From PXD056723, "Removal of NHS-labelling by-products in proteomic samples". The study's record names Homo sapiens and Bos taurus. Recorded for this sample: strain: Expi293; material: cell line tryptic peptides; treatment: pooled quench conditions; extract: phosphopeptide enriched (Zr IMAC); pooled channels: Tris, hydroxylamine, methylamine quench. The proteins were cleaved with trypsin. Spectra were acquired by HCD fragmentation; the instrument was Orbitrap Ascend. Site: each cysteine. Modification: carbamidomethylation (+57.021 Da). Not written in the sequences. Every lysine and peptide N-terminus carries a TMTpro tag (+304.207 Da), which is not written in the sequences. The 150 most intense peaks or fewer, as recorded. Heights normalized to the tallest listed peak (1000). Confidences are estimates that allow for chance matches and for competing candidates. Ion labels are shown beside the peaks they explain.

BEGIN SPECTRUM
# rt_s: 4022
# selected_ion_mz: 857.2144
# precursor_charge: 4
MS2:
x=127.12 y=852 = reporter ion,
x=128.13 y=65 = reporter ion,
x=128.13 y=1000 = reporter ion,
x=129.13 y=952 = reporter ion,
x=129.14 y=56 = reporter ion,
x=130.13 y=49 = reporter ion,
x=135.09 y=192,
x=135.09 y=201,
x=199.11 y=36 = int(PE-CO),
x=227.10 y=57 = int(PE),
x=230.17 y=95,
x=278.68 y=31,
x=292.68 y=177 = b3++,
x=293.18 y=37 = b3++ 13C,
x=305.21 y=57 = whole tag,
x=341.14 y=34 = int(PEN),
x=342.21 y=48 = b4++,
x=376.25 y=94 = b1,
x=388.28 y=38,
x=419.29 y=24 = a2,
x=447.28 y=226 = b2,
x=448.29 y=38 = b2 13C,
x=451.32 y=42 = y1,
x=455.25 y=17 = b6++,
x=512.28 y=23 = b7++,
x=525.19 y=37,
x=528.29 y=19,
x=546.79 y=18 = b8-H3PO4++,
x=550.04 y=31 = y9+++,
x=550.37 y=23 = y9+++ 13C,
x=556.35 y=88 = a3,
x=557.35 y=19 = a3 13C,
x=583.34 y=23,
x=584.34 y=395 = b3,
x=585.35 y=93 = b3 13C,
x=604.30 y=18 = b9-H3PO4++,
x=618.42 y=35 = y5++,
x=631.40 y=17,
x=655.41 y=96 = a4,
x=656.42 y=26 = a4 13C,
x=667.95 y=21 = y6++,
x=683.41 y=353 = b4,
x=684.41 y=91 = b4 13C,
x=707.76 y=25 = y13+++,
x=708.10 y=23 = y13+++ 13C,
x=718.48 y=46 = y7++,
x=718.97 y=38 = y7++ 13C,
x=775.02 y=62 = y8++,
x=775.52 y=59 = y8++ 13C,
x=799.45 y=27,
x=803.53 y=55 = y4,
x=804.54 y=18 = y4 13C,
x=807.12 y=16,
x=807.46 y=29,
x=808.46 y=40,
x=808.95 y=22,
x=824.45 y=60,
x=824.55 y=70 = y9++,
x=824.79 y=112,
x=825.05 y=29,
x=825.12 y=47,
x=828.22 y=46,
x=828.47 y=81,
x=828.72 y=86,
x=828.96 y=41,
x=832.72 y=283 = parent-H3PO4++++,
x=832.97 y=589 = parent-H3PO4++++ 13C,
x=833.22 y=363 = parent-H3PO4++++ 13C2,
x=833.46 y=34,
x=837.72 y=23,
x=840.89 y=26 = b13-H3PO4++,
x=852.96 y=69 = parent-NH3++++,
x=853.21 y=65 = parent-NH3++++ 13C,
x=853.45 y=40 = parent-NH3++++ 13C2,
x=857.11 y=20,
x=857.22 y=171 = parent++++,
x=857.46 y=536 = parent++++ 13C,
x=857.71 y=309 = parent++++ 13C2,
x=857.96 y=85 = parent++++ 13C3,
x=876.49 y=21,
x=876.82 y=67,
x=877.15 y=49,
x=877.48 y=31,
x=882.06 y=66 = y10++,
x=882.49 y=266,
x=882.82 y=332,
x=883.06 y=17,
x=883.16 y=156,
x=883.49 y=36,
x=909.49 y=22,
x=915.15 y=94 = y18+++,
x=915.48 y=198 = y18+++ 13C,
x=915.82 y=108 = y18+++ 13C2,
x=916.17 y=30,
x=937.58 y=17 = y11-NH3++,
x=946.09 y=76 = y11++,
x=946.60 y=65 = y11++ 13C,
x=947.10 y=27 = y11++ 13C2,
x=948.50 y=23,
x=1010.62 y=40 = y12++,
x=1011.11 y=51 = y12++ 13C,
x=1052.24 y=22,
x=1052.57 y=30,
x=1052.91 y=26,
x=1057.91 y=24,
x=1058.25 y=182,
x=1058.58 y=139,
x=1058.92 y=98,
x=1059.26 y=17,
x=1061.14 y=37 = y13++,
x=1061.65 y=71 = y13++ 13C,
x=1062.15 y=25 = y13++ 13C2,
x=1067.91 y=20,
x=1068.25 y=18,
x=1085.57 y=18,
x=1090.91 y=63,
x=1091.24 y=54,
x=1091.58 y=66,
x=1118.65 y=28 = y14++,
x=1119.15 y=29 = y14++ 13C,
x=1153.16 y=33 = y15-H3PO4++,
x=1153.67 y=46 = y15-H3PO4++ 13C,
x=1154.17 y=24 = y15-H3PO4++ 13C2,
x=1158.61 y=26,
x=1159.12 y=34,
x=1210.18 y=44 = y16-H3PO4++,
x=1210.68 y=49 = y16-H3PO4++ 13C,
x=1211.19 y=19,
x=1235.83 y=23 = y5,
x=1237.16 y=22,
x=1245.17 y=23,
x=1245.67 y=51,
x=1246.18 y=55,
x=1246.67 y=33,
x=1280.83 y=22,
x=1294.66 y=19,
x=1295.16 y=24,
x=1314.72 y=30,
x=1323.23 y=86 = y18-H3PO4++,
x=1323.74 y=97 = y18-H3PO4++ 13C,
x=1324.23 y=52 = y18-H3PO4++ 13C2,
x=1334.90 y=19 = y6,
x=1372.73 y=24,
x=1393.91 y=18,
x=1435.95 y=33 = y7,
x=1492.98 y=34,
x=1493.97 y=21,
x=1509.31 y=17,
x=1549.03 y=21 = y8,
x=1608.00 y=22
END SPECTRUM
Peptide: AAHVPENS(+79.97)DTEQDVLTVKPVRK [0.99]
Modified residues: phosphorylation on S8
Explained intensity: 72%
Protein match: Zinc finger protein 106 (ZNF106, Q9H2Y7)
Precursor neutral mass: 3424.828 Da
Order not fixed by the main ion series: P5-E6, P19-R21